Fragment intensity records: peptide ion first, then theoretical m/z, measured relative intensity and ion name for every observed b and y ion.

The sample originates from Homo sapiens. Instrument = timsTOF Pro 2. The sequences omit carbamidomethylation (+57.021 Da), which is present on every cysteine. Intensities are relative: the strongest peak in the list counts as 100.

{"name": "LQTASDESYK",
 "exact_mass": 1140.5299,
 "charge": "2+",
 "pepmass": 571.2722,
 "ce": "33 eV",
 "mz": [242.15, 310.18, 343.20, 397.21, 526.25, 641.28, 728.31, 799.35, 900.39, 995.43, 1028.45],
 "intensity": [25, 12, 33, 68, 43, 33, 100, 38, 33, 19, 19],
 "ann": ["b2", "y2", "b3", "y3", "y4", "y5", "y6", "y7", "y8", "b9", "y9"]}

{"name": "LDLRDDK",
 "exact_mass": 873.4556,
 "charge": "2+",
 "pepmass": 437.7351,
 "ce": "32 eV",
 "mz": [229.12, 262.14, 498.30, 533.27, 613.33, 646.35, 728.36, 761.38],
 "intensity": [31, 24, 36, 44, 49, 70, 20, 100],
 "ann": ["b2", "y2", "b4", "y4", "b5", "y5", "b6", "y6"]}

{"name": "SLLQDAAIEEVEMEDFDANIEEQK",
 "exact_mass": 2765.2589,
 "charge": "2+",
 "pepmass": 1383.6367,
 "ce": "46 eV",
 "mz": [533.26, 628.33, 646.34, 812.45, 831.42, 946.45, 1093.52, 1169.60, 1208.54, 1298.65, 1337.59],
 "intensity": [49, 62, 100, 31, 65, 47, 15, 13, 26, 78, 12],
 "ann": ["y4", "b6", "y5", "b8", "y7", "y8", "y9", "b11", "y10", "b12", "y11"]}

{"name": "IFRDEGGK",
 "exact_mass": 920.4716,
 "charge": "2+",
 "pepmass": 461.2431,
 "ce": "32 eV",
 "mz": [261.16, 390.20, 417.26, 532.29, 661.33, 661.33, 718.35, 775.37, 808.39],
 "intensity": [100, 32, 67, 91, 65, 69, 69, 29, 82],
 "ann": ["y3", "y4", "b3", "b4", "y6", "b5", "b6", "b7", "y7"]}

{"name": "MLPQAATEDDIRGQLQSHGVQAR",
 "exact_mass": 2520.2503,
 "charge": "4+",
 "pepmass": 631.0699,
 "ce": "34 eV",
 "mz": [245.13, 334.19, 377.70, 470.24, 498.27, 530.30, 541.28, 590.81, 667.36, 668.86, 725.41, 754.40, 840.43, 882.45, 904.95, 955.48, 991.00, 995.54, 1026.51, 1090.54, 1180.62],
 "intensity": [73, 100, 53, 65, 34, 88, 33, 70, 44, 48, 44, 57, 40, 33, 57, 49, 59, 33, 66, 42, 30],
 "ann": ["b2", "y6++", "y7++", "b4", "y9++", "y5", "b5", "y11++", "y6", "y12++", "y13++", "y7", "y15++", "y8", "y16++", "y17++", "y18++", "y9", "y19++", "y20++", "y11"]}